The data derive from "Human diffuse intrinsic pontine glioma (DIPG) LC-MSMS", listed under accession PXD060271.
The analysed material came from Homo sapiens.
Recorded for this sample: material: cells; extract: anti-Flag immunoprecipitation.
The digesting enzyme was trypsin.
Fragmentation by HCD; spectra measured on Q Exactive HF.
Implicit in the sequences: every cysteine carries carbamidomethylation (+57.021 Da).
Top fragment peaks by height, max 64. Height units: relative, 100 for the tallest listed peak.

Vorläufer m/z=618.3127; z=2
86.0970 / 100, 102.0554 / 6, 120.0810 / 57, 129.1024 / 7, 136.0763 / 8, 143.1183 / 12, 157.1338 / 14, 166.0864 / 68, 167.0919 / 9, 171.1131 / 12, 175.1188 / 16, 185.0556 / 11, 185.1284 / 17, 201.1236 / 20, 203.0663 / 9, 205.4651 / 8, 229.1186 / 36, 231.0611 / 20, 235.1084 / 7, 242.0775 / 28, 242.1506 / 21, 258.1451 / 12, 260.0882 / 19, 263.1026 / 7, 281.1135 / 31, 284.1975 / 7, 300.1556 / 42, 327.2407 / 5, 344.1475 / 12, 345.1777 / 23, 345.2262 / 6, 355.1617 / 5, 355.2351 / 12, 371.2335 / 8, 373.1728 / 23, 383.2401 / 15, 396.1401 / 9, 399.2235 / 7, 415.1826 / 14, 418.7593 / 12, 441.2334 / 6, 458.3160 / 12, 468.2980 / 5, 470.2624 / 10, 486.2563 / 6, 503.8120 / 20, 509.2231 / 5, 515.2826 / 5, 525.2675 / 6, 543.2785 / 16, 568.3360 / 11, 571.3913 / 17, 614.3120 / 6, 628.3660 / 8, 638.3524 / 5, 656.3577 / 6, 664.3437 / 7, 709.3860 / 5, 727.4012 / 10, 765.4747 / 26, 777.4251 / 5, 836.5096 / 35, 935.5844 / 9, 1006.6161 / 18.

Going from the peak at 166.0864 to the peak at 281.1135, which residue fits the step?
Difference 115.0271, in line with aspartate (D) (residue mass 115.0269).

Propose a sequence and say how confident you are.
DSGILGLALDDF
Posterior probability: 0.99

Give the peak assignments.
- 166.0864: y1+
- 281.1135: y2+
- 396.1401: y3+
- 509.2231: y4+
- 203.0663: b2+
- 260.0882: b3+
- 373.1728: b4+
- 486.2563: b5+
- 543.2785: b6+
- 656.3577: b7+
- 727.4012: b8+
- 263.1026: y2-H2O+
- 185.0556: b2-H2O+
- 242.0775: b3-H2O+
- 355.1617: b4-H2O+
- 525.2675: b6-H2O+
- 638.3524: b7-H2O+
- 709.3860: b8-H2O+
- 345.1777: a4+
- 515.2826: a6+
- 628.3660: a7+
- 143.1183: internal GI-CO
- 157.1338: internal LA-CO
- 171.1131: internal GI
- 185.1284: internal LA
- 201.1236: internal LD-CO
- 229.1186: internal LD
- 231.0611: internal DD
- 242.1506: internal GLA
- 258.1451: internal SGI
- 284.1975: internal GIL
- 300.1556: internal ALD
- 344.1475: internal LDD
- 355.2351: internal LGLA
- 415.1826: internal ALDD
- 86.0970: immonium L/I
- 120.0810: immonium F
- 167.0919: y1+ isotope

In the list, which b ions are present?
b2, b3, b4, b5, b6, b7 and b8.

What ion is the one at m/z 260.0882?
The identity of the m/z 260.0882 peak is b3+: the first 3 residues (DSG), charge 1+.

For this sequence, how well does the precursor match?
m/z (calc) = 618.3113; error = +2.2 ppm.

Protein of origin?
WD repeat-containing protein 36 (WDR36, Q8NI36), residues 535 to 546.